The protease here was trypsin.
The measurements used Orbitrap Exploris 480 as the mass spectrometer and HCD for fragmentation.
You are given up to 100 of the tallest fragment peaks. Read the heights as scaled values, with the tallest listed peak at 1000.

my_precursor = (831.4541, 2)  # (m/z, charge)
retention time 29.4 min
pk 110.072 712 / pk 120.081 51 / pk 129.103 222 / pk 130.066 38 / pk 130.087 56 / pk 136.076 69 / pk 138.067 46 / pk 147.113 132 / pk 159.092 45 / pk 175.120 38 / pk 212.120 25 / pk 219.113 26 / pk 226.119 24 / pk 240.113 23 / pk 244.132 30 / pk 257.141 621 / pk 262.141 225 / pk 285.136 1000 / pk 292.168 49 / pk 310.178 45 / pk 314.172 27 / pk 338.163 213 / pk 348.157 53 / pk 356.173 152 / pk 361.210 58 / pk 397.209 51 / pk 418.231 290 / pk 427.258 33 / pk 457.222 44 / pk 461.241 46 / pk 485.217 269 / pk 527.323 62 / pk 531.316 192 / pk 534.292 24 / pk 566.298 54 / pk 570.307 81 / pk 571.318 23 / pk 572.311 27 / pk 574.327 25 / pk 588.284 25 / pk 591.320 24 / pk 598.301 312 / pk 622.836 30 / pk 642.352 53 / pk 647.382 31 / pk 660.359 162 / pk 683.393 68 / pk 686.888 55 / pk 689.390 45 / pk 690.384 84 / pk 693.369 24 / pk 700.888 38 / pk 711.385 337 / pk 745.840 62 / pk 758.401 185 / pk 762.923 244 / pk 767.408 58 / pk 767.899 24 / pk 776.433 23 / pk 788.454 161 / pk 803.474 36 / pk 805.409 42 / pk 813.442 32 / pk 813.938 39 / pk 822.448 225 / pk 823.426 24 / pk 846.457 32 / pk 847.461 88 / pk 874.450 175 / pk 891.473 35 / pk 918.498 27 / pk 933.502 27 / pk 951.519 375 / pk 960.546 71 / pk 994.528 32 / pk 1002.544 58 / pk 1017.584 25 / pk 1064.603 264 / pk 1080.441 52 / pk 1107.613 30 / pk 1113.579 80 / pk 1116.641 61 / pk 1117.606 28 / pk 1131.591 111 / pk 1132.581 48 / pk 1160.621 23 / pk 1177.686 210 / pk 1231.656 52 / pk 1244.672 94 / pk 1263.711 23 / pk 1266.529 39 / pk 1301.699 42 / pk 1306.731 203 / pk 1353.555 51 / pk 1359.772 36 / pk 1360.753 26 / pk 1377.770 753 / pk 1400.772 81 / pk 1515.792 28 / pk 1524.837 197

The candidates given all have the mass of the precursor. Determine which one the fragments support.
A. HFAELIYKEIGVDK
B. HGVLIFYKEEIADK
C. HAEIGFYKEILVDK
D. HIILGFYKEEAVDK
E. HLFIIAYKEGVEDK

A fits best. Matching b and y ions: 31 for A, 8 for B, 10 for C, 10 for D and 8 for E.

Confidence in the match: 99%
Marked peaks:
| m/z | ion |
|---|---|
| 110.072 | immonium H |
| 120.081 | immonium F |
| 129.103 | y1-H2O |
| 130.087 | y1-NH3 |
| 136.076 | immonium Y |
| 147.113 | y1 |
| 219.113 | FA internal |
| 244.132 | y2-H2O |
| 257.141 | a2 |
| 262.141 | y2 |
| 285.136 | b2 |
| 292.168 | YK internal |
| 314.172 | AEL internal |
| 338.163 | b3-H2O |
| 348.157 | FAE internal |
| 356.173 | b3 |
| 361.210 | y3 |
| 418.231 | y4 |
| 427.258 | AELI internal |
| 457.222 | a4 |
| 461.241 | FAEL internal |
| 485.217 | b4 |
| 531.316 | y5 |
| 534.292 | IYKE internal |
| 566.298 | b9 2+ |
| 570.307 | a5 |
| 598.301 | b5 |
| 622.836 | b10 2+ |
| 642.352 | y6-H2O |
| 660.359 | y6 |
| 683.393 | a6 |
| 689.390 | y12 2+ |
| 693.369 | b6-H2O |
| 700.888 | b12 2+ |
| 711.385 | b6 |
| 758.401 | b13 2+ |
| 762.923 | y13 2+ |
| 788.454 | y7 |
| 822.448 | precursor-H2O 2+ |
| 846.457 | a7 |
| 874.450 | b7 |
| 933.502 | y8-H2O |
| 951.519 | y8 |
| 1002.544 | b8 |
| 1064.603 | y9 |
| 1113.579 | b9-H2O |
| 1131.591 | b9 |
| 1177.686 | y10 |
| 1244.672 | b10 |
| 1301.699 | b11 |
| 1306.731 | y11 |
| 1360.753 | y12-NH3 |
| 1377.770 | y12 |
| 1400.772 | b12 |
| 1515.792 | b13 |
| 1524.837 | y13 |